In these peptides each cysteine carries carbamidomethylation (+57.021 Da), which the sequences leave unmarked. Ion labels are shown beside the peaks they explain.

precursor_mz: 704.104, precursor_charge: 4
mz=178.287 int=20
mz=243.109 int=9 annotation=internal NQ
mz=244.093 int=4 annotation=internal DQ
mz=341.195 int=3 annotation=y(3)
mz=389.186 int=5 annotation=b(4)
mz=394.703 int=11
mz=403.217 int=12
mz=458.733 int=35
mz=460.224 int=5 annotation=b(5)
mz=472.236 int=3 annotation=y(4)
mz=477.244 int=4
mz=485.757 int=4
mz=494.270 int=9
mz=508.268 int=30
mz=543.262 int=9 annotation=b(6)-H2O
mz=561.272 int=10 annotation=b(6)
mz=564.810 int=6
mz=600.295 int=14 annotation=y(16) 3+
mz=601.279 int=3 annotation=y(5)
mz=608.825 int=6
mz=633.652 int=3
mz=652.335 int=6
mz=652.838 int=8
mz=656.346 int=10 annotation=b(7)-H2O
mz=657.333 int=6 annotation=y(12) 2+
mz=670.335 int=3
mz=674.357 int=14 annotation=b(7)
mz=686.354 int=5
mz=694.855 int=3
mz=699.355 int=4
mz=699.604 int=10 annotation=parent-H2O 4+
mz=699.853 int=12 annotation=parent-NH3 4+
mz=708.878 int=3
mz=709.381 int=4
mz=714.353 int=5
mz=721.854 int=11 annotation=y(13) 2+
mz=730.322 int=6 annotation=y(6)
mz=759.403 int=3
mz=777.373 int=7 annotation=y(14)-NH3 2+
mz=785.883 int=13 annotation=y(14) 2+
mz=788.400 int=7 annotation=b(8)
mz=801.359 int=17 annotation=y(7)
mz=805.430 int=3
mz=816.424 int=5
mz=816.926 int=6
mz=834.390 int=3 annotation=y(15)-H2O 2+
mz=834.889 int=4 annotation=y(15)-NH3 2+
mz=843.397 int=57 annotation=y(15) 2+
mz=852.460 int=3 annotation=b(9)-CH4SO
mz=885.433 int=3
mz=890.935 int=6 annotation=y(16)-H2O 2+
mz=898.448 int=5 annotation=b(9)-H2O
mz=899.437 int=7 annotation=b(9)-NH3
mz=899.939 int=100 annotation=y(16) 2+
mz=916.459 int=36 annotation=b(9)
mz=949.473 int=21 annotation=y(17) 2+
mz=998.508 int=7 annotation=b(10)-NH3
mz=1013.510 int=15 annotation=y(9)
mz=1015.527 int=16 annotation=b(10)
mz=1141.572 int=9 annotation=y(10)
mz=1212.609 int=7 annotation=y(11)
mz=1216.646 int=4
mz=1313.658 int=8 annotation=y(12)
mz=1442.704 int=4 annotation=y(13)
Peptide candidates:
* LGAM[+15.9949]ATINQVIDQETAQLVAEEMGHK - high
Formula: C118H197N33O42S2; Monoisotopic mass: 2812.3735 Da; Cleavages seen: 19 of 25; Protein: Translation initiation factor IF-2 (infB, P0A706); Precursor neutral mass: 2812.387 Da; Stretches of unproven order: L1-M4, L18-V19, G24-K26

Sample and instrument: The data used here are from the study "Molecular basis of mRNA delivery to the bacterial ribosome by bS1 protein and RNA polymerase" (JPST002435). Species: Escherichia coli. The study examines how the 30S ribosomal subunit is recruited to mRNAs by ribosomal protein bS1 and RNA polymerase, combining cryo-EM, single-molecule fluorescence and whole-cell cross-linking mass spectrometry. These runs are peptide size-exclusion fractions of one cross-linked E. coli sample enriched by RNA polymerase (RpoB) pull-down, each injected once or twice. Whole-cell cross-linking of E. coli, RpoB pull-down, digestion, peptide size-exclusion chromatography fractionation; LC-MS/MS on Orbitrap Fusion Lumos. Digestion: trypsin. How were the spectra acquired? On Orbitrap Fusion Lumos, using HCD.